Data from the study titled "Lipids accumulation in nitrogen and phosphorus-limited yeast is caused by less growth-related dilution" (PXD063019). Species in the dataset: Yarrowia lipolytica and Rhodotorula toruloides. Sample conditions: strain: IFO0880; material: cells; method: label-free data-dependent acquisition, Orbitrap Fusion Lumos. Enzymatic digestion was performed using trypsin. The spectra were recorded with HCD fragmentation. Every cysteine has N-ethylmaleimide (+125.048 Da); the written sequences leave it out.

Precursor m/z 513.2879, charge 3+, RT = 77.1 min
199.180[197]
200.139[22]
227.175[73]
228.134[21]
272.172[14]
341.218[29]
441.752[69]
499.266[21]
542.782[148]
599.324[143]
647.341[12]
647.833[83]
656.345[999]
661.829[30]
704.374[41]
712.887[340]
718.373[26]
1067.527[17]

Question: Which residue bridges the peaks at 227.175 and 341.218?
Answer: Difference 114.043, in line with asparagine (N) (residue mass 114.043).

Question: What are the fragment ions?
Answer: 199.180 = a2, 200.139 = internal LN-28, 227.175 = b2, 228.134 = internal LN, 272.172 = y2, 341.218 = b3, 441.752 = y6^2, 499.266 = y7^2, 542.782 = y8^2, 599.324 = y9^2, 647.341 = y10-18^2, 647.833 = y10-17^2, 656.345 = y10^2, 704.374 = y11-17^2, 712.887 = y11^2, 1067.527 = y8-17

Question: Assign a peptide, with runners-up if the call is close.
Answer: ILNLSDCLLRPR - firm

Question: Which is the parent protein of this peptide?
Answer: BY PROTMAP: gi|342320572|gb|EGU12512.1| putative Ran GTPase activator [Rhodotorula glutinis ATCC 204091] (FGENESH: predicted gene_7.25, A0A0K3CDJ9, Rhodotorula toruloides), residues 256 to 267; the same sequence is also encoded elsewhere (other genes: 3).

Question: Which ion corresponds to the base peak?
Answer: mz=656.345; ion=y10^2; description=the last 10 residues (NLSDCLLRPR), charge 2+